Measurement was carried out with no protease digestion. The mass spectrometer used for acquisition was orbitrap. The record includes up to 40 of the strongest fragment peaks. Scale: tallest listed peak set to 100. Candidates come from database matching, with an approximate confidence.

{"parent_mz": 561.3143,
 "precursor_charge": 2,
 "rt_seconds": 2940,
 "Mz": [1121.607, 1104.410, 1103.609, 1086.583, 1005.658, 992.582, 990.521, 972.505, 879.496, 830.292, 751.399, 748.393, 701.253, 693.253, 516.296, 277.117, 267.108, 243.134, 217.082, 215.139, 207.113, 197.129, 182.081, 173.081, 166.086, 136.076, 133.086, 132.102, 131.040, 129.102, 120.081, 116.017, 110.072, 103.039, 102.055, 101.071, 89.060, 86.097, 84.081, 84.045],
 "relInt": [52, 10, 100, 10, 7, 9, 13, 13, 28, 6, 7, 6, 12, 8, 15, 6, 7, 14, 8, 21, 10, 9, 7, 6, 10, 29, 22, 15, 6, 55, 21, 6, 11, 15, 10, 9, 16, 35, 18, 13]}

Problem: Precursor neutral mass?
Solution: Take the m/z, subtract 1.00728, multiply what remains by 2, and you get 1120.614 Da.

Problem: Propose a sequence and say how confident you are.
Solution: EIKQKFSEL, probability 0.98

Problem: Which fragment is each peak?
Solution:
y1+ +L	132.102
y6+	751.399
y7+ +K	879.496
y8+ +I	992.582
b2+ +EI	243.134
b8+	990.521
a1+	102.055
a2+	215.139
E-H2O immonium	84.045
K-NH3 immonium	84.081
L/I immonium	86.097
Q immonium	101.071
F immonium	120.081

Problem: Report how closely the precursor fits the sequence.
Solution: Calculated m/z: 561.3137; error: +1.1 ppm.

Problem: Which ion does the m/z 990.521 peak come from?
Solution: The signal at m/z 990.521 is annotated b8+: the first 8 residues (EIKQKFSE), charge 1+.

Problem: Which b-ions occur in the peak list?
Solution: b2 and b8.

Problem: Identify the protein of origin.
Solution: Retroelement silencing factor 1 (RESF1, Q9HCM1), residues 402 to 410.